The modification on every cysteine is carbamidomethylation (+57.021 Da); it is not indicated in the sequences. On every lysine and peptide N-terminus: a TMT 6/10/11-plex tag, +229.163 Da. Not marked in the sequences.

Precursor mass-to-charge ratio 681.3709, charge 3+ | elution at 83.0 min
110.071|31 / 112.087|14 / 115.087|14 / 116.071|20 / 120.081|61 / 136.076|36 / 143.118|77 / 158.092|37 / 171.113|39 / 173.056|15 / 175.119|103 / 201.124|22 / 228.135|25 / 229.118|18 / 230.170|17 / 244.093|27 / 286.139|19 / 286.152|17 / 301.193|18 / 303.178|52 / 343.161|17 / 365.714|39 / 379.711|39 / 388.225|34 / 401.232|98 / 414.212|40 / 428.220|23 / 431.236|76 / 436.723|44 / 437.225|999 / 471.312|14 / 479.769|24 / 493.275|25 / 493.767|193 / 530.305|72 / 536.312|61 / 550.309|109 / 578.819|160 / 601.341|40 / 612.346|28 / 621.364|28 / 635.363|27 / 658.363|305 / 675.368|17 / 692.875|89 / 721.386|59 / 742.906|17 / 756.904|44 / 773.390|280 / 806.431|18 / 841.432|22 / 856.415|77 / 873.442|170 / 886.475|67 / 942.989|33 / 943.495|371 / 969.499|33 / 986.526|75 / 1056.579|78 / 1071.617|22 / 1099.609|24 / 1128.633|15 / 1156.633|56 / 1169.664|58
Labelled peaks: 175.119 is y1 | 303.178 is y3 | 431.236 is y4 | 530.305 is y5 | 601.341 is y6 | 658.363 is y7 | 773.390 is y8 | 886.475 is y9 | 943.495 is y10 | 1056.579 is y11 | 1169.664 is y12 | 379.711 is b4++ | 873.442 is b5 | 437.225 is b5++ | 986.526 is b6 | 493.767 is b6++ | 1099.609 is b7 | 550.309 is b7++ | 1156.633 is b8 | 578.819 is b8++ | 635.363 is b9++ | 692.875 is b10++ | 721.386 is b11++ | 756.904 is b12++ | 806.431 is b13++ | 158.092 is y1-NH3 | 286.152 is y3-NH3 | 414.212 is y4-NH3 | 612.346 is b3-NH3 | 856.415 is b5-NH3 | 428.220 is b5-H2O++ | 969.499 is b6-NH3 | 1071.617 is a7 | 1128.633 is a8 | 675.368 is parent-H2O+++ | 143.118 is internal LG-CO | 171.113 is internal LG | 173.056 is internal DG | 201.124 is internal DL-CO | 228.135 is internal VQ | 229.118 is internal DL | 244.093 is internal DGA | 286.139 is internal GLD | 343.161 is internal GLDG | 112.087 is Imm-R-NH3 | 230.170 is cleaved tag
Proposed sequence: RGWEDLLGLDGAVQGAR
Certainty: 0.99
Modified residues: only the fixed ones
Chemical formula: C86[13C]4H145N26[15N]O27
Calculated mass: 2041.0908 Da
Error: +0.0 ppm
Matched intensity: 87%
Bonds covered: 12 of 16
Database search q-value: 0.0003
Protein match: Uncharacterized protein (Synpcc7942_1875, Q31M14)
Protein's organism: Synechococcus elongatus
Observed mass: 2041.091 Da

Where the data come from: Sample source (organism): Synechococcus elongatus PCC 7942 = FACHB-805. The sample: strain: PCC 7942; time: dawn; extract: insoluble pellet fraction. The peptides come from proteins digested with trypsin. The spectra come from Orbitrap Fusion Lumos, and fragmentation was by HCD.